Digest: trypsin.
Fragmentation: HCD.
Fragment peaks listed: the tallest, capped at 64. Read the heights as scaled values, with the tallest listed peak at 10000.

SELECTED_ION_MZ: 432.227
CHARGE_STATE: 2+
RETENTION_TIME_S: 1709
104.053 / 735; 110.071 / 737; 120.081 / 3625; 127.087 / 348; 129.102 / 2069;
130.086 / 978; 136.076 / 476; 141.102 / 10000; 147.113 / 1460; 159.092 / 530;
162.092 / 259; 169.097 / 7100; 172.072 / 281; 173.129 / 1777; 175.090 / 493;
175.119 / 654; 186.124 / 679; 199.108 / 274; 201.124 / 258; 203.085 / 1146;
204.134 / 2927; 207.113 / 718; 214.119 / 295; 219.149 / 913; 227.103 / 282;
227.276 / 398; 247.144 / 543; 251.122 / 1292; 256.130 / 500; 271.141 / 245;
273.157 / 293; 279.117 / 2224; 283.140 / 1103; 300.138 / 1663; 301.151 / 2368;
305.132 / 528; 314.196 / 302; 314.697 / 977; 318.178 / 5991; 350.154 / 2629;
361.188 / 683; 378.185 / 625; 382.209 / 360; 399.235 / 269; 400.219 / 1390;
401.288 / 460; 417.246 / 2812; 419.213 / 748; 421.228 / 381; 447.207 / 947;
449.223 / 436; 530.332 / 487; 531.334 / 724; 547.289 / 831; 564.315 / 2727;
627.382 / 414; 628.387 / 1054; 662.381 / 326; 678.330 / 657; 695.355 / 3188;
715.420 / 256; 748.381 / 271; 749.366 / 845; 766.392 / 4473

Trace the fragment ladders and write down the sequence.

The precursor sits at m/z 432.227 with charge 2+, so the neutral mass is 862.439 Da.

Here is the y series, read from the C-terminus and starting from water plus a proton (19.018):
y1 147.113: +128.095 = K
y2 204.134: +57.021 = G
y3 318.178: +114.044 = N
y4 417.246: +99.068 = V
y5 564.315: +147.069 = F
y6 695.355: +131.040 = M
y7 766.392: +71.037 = A
What remains between the final y ion and the whole peptide (MH+)? 97.05 = P

Here is the b series, read from the N-terminus and starting from a proton (1.007):
b2 169.097: +168.090 = perhaps A + P (order unknown)
b3 300.138: +131.041 = M
b4 447.207: +147.069 = F

The match is the peptide PAMFVNGK. Its calculated mass is 862.437 Da.

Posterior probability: 0.99
Peak assignments: {"141.102": "a2", "169.097": "b2", "318.178": "y3", "766.392": "y7", "120.081": "immonium F", "695.355": "y6", "204.134": "y2", "417.246": "y4", "564.315": "y5", "350.154": "internal AMF", "301.151": "y3-NH3", "279.117": "internal MF", "129.102": "y1-H2O", "300.138": "b3", "147.113": "y1", "400.219": "y4-NH3", "251.122": "internal MF-CO", "203.085": "internal AM", "130.086": "y1-NH3", "447.207": "b4", "219.149": "internal FV-CO", "749.366": "y7-NH3", "547.289": "y5-NH3", "419.213": "a4", "104.053": "immonium M", "361.188": "internal FVN", "186.124": "y2-H2O", "678.330": "y6-NH3", "378.185": "internal MFV", "247.144": "internal FV", "175.090": "internal AM-CO", "449.223": "internal AMFV", "214.119": "internal VN", "172.072": "internal NG", "399.235": "y4-H2O", "271.141": "internal VNG"}